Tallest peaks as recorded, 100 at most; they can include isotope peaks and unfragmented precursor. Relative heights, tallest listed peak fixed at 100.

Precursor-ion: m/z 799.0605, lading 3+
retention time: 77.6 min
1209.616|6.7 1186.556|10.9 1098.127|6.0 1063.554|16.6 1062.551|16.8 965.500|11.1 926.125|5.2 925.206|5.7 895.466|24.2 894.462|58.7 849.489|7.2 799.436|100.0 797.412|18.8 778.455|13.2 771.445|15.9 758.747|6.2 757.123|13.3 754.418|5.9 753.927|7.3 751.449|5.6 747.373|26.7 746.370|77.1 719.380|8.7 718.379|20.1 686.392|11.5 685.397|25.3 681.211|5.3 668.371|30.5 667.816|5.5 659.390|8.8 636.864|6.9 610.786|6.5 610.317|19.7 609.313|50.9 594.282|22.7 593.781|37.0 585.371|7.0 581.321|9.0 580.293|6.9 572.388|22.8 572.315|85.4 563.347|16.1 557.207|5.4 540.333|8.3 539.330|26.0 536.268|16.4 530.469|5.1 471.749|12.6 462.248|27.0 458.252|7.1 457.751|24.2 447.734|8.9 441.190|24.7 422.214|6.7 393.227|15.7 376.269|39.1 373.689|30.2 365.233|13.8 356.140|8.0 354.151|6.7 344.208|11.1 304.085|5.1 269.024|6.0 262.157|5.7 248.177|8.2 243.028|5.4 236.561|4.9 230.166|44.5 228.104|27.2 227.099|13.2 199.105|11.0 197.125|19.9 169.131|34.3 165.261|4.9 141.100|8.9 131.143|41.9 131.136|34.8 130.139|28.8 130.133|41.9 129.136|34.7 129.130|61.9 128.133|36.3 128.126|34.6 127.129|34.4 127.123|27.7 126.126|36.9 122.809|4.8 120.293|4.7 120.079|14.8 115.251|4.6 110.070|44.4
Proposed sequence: [TMT6plex]-YS[Dehydrated]FHPVEDFPAPEEYK[TMT6plex] - 90%
Chemical formula: C109[13C]8H161N21[15N]2O31
Taxon: Mus musculus
Neutral mass: 2394.160 Da
Order not shown by the fragments: none
Fragment ions: 110.07: imm H | 120.08: imm F | 126.13: reporter ion | 127.12: reporter ion | 127.13: reporter ion | 128.13: reporter ion | 128.13: reporter ion | 129.13: reporter ion | 129.14: reporter ion | 130.13: reporter ion | 130.14: reporter ion | 131.14: reporter ion | 131.14: reporter ion | 169.13: internal-PV-CO | 197.13: internal-PV | 199.11: internal-PE-CO | 227.10: internal-PE | 230.17: tag ion | 354.15: internal-S[Dehydrated]FH | 356.14: internal-PEE | 365.23: a1 | 373.69: b4++ | 376.27: y1 | 393.23: b1 | 422.21: b5++ | 441.19: internal-PVED | 447.73: y5++ | 462.25: b2 | 471.75: b6++ | 536.27: b7++ | 539.33: y2 | 540.33: y2 isotope | 581.32: a3 | 593.78: b8++ | 594.28: b8++ isotope | 609.31: b3 | 610.32: b3 isotope | 668.37: y3 | 718.38: a4 | 719.38: a4 isotope | 746.37: b4 | 747.37: b4 isotope | 797.41: y4 | 894.46: y5 | 895.47: y5 isotope | 965.50: y6 | 1062.55: y7 | 1063.55: y7 isotope | 1186.56: b8 | 1209.62: y8

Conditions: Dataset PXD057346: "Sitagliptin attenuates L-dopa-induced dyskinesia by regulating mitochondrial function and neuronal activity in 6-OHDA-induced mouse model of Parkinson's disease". Sample from Mus musculus. The proteins had been digested by trypsin. Run on Orbitrap Exploris 240, fragmented with HCD.